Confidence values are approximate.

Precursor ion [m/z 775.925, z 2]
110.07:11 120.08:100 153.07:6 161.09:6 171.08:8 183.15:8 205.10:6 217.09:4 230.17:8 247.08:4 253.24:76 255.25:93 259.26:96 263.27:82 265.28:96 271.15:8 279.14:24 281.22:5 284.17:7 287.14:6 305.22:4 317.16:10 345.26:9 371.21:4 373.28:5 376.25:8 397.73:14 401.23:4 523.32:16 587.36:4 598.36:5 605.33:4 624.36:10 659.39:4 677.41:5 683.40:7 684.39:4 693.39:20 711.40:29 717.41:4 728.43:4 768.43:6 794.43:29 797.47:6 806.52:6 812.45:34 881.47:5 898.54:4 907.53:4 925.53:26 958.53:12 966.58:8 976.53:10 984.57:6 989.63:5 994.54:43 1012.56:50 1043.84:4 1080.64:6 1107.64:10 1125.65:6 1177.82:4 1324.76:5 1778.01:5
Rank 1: (+304.21)-AFTSTLSLFPY (99%)
Theoretical neutral mass: 1549.8353 Da | Precursor neutral mass: 1549.835 Da | Specificity: one end was not made by the enzyme
Fragment annotation:
110.07 11 ?
120.08 100 Imm-F
153.07 6 ?
161.09 6 ?
171.08 8 ?
183.15 8 ?
205.10 6 ?
217.09 4 ?
230.17 8 ?
247.08 4 ?
253.24 76 ?
255.25 93 ?
259.26 96 ?
263.27 82 ?
265.28 96 ?
271.15 8 ?
279.14 24 y2
281.22 5 ?
284.17 7 ?
287.14 6 ?
305.22 4 ?
317.16 10 ?
345.26 9 ?
371.21 4 ?
373.28 5 ?
376.25 8 b1
397.73 14 ?
401.23 4 ?
523.32 16 b2
587.36 4 ?
598.36 5 ?
605.33 4 ?
624.36 10 b3
659.39 4 ?
677.41 5 ?
683.40 7 a4
684.39 4 ?
693.39 20 b4-H2O
711.40 29 b4
717.41 4 ?
728.43 4 ?
768.43 6 ?
794.43 29 b5-H2O
797.47 6 ?
806.52 6 ?
812.45 34 b5
881.47 5 ?
898.54 4 ?
907.53 4 b6-H2O
925.53 26 b6
958.53 12 ?
966.58 8 ?
976.53 10 ?
984.57 6 ?
989.63 5 ?
994.54 43 b7-H2O
1012.56 50 b7
1043.84 4 ?
1080.64 6 ?
1107.64 10 b8-H2O
1125.65 6 b8
1177.82 4 ?
1324.76 5 ?
1778.01 5 ?

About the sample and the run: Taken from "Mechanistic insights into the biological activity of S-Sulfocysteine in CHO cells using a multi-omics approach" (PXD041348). Species of origin: Cricetulus griseus. Conditions of this sample: run type: fraction series; strain: CHO-K1 GS; material: cells; extract: tryptic peptides, high pH reversed-phase fraction; fraction: fraction 4. Enzymatic digestion was performed using trypsin. MS instrument: timsTOF Pro.